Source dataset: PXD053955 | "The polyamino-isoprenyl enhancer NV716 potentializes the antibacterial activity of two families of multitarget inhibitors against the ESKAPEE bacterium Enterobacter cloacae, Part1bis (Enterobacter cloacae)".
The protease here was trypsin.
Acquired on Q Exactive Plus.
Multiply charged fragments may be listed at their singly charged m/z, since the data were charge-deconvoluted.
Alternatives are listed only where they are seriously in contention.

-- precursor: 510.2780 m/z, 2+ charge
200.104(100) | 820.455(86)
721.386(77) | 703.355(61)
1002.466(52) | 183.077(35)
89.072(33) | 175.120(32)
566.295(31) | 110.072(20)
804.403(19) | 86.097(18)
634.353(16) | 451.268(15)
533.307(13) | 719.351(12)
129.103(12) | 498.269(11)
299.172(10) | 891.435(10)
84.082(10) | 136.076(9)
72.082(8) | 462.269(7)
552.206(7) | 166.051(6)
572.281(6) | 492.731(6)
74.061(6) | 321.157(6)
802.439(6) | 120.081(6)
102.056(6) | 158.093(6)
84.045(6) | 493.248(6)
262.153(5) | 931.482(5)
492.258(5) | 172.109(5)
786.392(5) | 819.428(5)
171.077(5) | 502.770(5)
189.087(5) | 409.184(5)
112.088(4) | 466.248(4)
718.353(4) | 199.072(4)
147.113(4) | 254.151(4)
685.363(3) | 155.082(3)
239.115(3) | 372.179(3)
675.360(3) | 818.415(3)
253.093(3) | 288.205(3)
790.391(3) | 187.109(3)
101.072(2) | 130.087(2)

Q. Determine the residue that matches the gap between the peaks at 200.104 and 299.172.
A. Subtraction gives 99.068, which matches the residue mass of valine (V) (99.068).

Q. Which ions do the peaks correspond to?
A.
- y1 +R, 175.120
- y2 +S, 262.153
- y4 +TV, 462.269
- y5 +A, 533.307
- y6 +T, 634.353
- y7 +S, 721.386
- y8 +V, 820.455
- b2 +AQ, 200.104
- b3 +V, 299.172
- y1-NH3, 158.093
- y8-H2O, 802.439
- y9-NH3, 931.482
- y9-NH3++, 466.248
- b2-NH3, 183.077
- a2, 172.109
- int ST-H2O, 171.077
- int VS, 187.109
- int ST, 189.087
- Imm-V, 72.082
- Imm-T, 74.061
- Imm-Q-NH3, 84.045
- Imm-Q, 101.072
- Imm-R-NH3, 112.088

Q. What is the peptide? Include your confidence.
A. AQVSTATVSR
Probability correct: 0.99

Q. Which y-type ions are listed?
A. y1, y2, y4, y5, y6, y7 and y8.

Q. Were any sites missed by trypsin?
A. No, none.

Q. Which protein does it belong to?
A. DNA-binding transcriptional regulator CytR (DM877_20110, A0A4Q2E3E2), residues 19 to 28 (other genes whose proteins hold it: 7).